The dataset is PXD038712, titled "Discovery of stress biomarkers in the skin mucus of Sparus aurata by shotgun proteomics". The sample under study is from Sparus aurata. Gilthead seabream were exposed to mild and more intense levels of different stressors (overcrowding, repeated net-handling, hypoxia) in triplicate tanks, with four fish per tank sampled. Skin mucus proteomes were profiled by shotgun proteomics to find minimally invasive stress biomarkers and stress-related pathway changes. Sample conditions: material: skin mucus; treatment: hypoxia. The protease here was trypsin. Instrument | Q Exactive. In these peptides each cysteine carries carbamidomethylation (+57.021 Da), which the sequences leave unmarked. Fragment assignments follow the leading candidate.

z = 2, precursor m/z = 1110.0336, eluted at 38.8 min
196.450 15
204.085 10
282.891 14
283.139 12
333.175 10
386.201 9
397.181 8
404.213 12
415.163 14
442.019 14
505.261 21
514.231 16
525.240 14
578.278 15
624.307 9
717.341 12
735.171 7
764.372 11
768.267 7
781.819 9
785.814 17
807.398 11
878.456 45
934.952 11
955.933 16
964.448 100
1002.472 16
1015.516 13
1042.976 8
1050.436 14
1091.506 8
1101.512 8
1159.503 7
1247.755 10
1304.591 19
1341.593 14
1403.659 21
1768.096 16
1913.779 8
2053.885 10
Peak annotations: y3 +QEK at 404.213 | y4 +T at 505.261 | y7 +PYL at 878.456 | y8 +H at 1015.516 | y10 +EC at 1304.591 | y11 +V at 1403.659 | y16^2+ at 964.448 | b11 at 1341.593 | y3-18 at 386.201 | y16-17^2+ at 955.933 | precursor-17^2+ at 1101.512 | int PAN at 283.139 | int PANN at 397.181 | int PANNQ at 525.240 | int PANNQV at 624.307
Proposed sequence: YKPANNQVECHPYLTQEK - 90%
PTMs: only the fixed ones; Elemental formula: C97H147N27O31S; Precursor error: +2.2 ppm; Protein: aldose reductase (AKR1B1, A0A671YI04); Position in protein: 194-211; Species: Sparus aurata; Measured neutral mass: 2218.053 Da; Residues whose order the peaks leave open: Y1-K2, P3-Q7, E9-C10, P12-L14, Q16-K18